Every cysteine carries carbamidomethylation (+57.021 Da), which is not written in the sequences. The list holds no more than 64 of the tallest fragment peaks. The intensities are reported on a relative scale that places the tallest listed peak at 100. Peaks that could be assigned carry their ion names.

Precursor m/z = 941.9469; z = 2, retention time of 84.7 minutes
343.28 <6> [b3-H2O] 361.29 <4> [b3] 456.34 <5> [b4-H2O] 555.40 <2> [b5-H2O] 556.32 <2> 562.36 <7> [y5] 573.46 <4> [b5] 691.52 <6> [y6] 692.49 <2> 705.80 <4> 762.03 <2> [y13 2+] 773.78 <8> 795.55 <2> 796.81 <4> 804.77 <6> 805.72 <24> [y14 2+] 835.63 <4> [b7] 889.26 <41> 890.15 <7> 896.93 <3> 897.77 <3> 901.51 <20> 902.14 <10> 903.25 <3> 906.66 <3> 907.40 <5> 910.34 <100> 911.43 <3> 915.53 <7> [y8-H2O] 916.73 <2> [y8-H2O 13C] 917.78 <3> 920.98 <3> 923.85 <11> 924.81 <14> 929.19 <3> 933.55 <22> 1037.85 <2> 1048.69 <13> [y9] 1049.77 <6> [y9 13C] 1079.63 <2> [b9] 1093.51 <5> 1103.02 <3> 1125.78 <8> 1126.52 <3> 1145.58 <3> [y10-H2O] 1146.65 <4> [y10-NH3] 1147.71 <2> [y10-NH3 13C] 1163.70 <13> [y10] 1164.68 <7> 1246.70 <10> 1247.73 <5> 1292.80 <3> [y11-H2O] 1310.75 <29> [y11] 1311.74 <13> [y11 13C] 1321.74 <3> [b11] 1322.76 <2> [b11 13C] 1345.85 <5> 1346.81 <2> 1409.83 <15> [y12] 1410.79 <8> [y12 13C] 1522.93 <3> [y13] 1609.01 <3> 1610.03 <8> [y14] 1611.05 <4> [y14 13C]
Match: CLSLVM[+15.9949]DDEIESEAKK 99%
Formula: C77H131N19O31S2 | Share of listed intensity explained: 38% | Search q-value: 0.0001 | Protein's organism: Homo sapiens | Observed mass: 1881.879 Da

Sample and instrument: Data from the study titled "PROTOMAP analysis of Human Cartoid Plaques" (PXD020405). In terms of species, the sample is from Homo sapiens. The study compares the proteome of ruptured (ulcerated) regions of human carotid atherosclerotic plaques with stable plaque tissue from the same specimens, using the PROTOMAP approach. Conditions of this sample: material: carotid atherosclerotic plaque tissue; clinical group: carotid atherosclerosis; method: SDS-PAGE in-gel tryptic digest, label-free LC-MS/MS; fraction: gel band 6. The digest was prepared with trypsin. Note that fragmentation was by CID. Fragments were measured at unit resolution, so match them within 0.5 m/z.